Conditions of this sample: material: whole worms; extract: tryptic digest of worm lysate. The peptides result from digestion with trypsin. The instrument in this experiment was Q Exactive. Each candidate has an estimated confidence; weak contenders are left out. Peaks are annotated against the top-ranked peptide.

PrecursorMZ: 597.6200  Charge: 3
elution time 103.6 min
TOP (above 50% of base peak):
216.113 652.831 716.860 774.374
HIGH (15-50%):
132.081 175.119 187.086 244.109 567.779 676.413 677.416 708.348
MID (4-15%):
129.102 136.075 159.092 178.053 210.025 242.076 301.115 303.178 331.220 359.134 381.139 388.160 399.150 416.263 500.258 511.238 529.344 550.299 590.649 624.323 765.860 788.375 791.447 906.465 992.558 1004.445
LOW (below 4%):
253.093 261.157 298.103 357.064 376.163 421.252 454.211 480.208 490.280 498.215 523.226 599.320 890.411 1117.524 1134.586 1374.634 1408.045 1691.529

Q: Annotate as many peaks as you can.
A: imm(W) at 159.092, y1 at 175.119, a2 at 216.113, b2 at 244.109, DQG internal at 301.115, y2 at 331.220, b3 at 359.134, y7^2+ at 454.211, y4-NH3 at 500.258, y8^2+ at 511.238, y9^2+ at 567.779, y5-NH3 at 599.320, y10^2+ at 624.323, y11^2+ at 652.831, y12-NH3^2+ at 708.348, y12^2+ at 716.860, y13-NH3^2+ at 765.860, y13^2+ at 774.374, y8-NH3 at 1004.445, y9-NH3 at 1117.524

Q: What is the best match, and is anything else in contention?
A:
1) GWDQGLLNMC(cam)VGERR (99%)
Further peaks fit a co-eluting peptide: EADTVFLIGAR (2+), giving y3 at 303.178, y4 at 416.263, y5 at 529.344, y6 at 676.413